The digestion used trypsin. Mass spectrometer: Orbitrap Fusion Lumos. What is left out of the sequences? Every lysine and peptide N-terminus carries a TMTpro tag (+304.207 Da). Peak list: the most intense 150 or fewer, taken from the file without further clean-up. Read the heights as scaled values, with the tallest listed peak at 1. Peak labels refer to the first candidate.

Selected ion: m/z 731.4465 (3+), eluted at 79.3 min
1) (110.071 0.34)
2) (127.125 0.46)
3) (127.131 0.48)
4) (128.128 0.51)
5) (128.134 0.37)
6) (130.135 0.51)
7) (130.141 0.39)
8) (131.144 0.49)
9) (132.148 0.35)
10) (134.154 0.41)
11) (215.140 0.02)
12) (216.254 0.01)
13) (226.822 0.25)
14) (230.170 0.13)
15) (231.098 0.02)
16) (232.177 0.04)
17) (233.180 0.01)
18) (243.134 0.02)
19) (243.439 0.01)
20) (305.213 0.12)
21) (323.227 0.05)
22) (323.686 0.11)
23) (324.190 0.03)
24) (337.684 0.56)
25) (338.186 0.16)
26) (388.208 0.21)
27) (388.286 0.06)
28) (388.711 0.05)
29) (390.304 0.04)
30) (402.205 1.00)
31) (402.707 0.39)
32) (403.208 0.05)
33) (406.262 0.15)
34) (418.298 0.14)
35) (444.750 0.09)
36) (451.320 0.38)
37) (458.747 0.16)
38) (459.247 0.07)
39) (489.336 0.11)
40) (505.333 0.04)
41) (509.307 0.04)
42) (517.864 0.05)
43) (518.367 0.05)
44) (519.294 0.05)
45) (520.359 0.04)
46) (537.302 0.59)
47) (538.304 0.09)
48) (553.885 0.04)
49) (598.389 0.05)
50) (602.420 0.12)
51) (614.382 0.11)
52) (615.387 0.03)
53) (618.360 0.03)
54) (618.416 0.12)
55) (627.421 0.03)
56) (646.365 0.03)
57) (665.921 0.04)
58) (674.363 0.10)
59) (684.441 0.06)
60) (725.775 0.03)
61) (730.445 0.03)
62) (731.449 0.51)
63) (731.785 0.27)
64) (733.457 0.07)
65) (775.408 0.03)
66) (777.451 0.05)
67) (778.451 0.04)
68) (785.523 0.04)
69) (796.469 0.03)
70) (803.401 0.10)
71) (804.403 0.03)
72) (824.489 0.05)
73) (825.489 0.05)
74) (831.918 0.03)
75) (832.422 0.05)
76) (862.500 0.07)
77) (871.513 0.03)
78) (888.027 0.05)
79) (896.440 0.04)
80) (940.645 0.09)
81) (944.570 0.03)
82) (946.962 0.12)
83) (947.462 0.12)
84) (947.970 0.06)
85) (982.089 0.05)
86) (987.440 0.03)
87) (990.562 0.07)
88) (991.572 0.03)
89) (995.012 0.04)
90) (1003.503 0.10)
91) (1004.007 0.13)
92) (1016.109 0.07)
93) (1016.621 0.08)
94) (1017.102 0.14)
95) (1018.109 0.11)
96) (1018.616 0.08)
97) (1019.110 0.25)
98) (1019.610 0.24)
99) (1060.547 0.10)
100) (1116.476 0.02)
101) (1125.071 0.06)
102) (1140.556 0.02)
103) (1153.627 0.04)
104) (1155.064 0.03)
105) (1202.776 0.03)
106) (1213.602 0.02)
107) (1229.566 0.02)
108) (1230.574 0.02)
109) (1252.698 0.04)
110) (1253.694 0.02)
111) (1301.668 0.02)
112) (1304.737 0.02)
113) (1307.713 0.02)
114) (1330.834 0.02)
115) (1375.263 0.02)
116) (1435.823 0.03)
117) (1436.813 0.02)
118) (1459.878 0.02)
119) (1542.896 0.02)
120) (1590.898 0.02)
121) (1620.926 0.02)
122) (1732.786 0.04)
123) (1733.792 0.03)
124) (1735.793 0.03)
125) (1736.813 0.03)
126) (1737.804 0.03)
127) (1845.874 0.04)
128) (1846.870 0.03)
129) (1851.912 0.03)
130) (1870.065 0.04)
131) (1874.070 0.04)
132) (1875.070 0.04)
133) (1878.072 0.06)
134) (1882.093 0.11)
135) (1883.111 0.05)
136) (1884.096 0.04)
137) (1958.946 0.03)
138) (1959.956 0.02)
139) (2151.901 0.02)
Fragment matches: 127.13 [tag reporter]; 127.13 [tag reporter]; 128.13 [tag reporter]; 128.13 [tag reporter]; 130.14 [tag reporter]; 130.14 [tag reporter]; 131.14 [tag reporter]; 132.15 [tag reporter]; 134.15 [tag reporter]; 305.21 [cleaved tag]; 390.30 [a1]; 418.30 [b1]; 451.32 [y1]; 489.34 [b2]; 520.36 [y4++]; 602.42 [b3]; 665.92 [y6++]; 725.78 [prec-NH3+++]; 731.45 [prec+++]; 731.79 [prec+++ M+1]; 733.46 [b4]; 862.50 [b5]; 871.51 [b10++]; 888.03 [y10++]; 940.65 [y3]; 990.56 [b6]; 991.57 [b6 M+1]; 1153.63 [b7]; 1202.78 [y5]; 1252.70 [b8]; 1253.69 [b8 M+1]; 1330.83 [y6]; 1459.88 [y7]
Candidate: LAIMEQYVGKK [firm]
Molecular formula: C82[13C]21H173N17[15N]6O25S | Mass error: -2.0 ppm | Measured neutral mass: 2191.318 Da | Residues the ladder does not order: G9-K10